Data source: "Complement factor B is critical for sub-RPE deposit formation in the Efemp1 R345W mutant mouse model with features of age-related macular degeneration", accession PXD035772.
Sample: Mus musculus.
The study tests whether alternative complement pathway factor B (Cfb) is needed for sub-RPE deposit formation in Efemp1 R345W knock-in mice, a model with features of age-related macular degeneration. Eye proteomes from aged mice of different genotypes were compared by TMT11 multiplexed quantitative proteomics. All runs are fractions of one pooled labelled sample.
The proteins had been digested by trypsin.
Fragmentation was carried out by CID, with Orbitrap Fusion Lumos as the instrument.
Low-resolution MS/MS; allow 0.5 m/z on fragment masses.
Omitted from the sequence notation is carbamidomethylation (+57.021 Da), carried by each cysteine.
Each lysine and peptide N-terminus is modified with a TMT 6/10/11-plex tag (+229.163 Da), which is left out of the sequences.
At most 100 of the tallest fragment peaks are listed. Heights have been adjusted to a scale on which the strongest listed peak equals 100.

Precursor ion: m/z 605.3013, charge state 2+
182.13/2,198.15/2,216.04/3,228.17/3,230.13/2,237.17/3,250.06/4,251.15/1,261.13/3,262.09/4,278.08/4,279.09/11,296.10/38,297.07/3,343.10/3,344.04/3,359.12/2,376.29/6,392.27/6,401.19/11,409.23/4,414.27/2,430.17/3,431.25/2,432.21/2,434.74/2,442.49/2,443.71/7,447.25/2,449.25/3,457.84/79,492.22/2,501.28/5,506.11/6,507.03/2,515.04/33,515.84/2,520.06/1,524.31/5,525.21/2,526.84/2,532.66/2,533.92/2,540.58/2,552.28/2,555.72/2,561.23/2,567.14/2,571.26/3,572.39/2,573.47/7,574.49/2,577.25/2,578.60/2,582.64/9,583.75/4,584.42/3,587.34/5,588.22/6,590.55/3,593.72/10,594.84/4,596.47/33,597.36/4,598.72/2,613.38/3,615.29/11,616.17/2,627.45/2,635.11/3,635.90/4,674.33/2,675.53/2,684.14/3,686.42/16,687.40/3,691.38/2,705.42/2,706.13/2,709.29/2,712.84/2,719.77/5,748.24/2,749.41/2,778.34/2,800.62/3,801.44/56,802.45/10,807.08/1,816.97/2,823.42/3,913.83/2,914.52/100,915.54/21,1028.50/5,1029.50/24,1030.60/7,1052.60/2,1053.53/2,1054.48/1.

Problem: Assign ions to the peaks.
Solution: 278.08 -> y2-H2O, 279.09 -> y2-NH3, 296.10 -> y2, 359.12 -> b1, 392.27 -> y3-NH3, 409.23 -> y3, 430.17 -> b2, 501.28 -> b3, 524.31 -> y4, 525.21 -> y4 isotope, 577.25 -> y5-H2O, 587.34 -> a4, 596.47 -> prec-H2O 2+, 615.29 -> b4, 616.17 -> b4 isotope, 686.42 -> b5, 687.40 -> b5 isotope, 709.29 -> y6, 801.44 -> b6, 802.45 -> b6 isotope, 914.52 -> b7, 915.54 -> b7 isotope, 1028.50 -> b8

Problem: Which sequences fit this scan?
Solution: {"EAANADINY": "99%"}

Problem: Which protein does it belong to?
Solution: Succinate--CoA ligase [ADP-forming] subunit beta, mitochondrial (Sucla2, Q9Z2I9), residues 303 to 311.

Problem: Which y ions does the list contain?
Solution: y2, y3, y4 and y6.

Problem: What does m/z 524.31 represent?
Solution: Peak m/z 524.31 -> y4: the last 4 residues (DINY), charge 1+.